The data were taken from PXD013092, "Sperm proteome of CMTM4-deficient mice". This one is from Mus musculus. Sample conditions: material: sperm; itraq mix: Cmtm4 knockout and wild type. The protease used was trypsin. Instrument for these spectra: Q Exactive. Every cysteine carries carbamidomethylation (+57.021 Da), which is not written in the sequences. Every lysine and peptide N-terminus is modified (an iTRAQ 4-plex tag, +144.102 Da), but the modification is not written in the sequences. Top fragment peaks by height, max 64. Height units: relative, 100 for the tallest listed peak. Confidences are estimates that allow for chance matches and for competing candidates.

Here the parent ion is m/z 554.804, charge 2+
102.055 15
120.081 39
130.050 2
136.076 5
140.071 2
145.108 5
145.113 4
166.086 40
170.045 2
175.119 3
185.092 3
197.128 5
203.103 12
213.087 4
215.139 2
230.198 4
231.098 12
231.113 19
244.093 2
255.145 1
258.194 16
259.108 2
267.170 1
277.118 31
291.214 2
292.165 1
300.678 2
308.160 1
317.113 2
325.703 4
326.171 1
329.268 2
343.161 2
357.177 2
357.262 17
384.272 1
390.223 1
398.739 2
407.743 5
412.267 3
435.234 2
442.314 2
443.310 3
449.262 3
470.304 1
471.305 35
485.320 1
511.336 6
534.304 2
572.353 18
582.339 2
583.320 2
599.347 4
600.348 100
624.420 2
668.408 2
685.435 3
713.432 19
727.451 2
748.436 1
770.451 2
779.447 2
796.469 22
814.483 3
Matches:
* LVNELTEF (99%)
Modified residues: only the fixed ones | Calculated monoisotopic mass: 1107.5934 Da | Explained intensity: 80% | Cleavages seen: 7 of 7 | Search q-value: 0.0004 | Source protein: Albumin (ALB, P02769) | Specificity: one end was not made by the enzyme
Marked peaks:
E immonium: 102.055
F immonium: 120.081
whole tag: 145.108
y1: 166.086
LT-H2O internal: 197.128
TE-CO internal: 203.103
TE-H2O internal: 213.087
LT internal: 215.139
a1: 230.198
TE internal: 231.098
NE internal: 244.093
b1: 258.194
y2-H2O: 277.118
a2: 329.268
VNE internal: 343.161
NEL internal: 357.177
b2: 357.262
a3: 443.310
b3: 471.305
a4: 572.353
b4-H2O: 582.339
b4-NH3: 583.320
b4: 600.348
a5: 685.435
b5: 713.432
b6-H2O: 796.469
b6: 814.483